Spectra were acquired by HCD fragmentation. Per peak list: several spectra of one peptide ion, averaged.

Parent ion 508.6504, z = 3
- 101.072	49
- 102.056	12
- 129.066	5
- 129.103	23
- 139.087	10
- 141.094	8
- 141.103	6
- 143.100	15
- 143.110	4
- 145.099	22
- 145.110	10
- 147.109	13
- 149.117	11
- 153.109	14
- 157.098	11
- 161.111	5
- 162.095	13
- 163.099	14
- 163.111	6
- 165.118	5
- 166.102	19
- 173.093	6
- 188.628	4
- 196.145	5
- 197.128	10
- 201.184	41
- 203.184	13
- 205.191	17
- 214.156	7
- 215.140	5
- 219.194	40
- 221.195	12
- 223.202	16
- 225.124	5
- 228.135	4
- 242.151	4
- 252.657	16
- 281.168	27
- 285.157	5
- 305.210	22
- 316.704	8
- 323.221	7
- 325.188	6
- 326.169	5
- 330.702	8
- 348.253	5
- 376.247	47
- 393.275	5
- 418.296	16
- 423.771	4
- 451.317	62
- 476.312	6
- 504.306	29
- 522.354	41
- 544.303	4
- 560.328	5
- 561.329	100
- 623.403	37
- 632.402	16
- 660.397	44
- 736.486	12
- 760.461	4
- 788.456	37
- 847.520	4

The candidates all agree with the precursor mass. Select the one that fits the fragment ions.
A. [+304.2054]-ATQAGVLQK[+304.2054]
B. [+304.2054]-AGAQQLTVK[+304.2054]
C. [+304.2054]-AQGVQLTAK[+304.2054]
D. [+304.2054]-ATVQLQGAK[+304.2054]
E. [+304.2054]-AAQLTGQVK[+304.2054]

[+304.2054]-AQGVQLTAK[+304.2054], listed as C.

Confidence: 99%
Identified fragments: b3+ = 561.33, y1+ = 451.32, immonium Q = 101.07, b1+ = 376.25, b4+ = 660.40, y2+ = 522.35, b5+ = 788.46, y3+ = 623.40, b2+ = 504.31, GV-CO internal = 129.10, TA-CO internal = 145.10, tag ion = 305.21, a4+ = 632.40, y4+ = 736.49, GV internal = 157.10, LT-H2O internal = 197.13, QL-CO internal = 214.16, TA internal = 173.09, a2+ = 476.31, LT internal = 215.14, a1+ = 348.25, QGV internal = 285.16, y5-NH3+ = 847.52, a5+ = 760.46, VQ internal = 228.14, b3-NH3+ = 544.30, y5-H2O++ = 423.77, QL internal = 242.15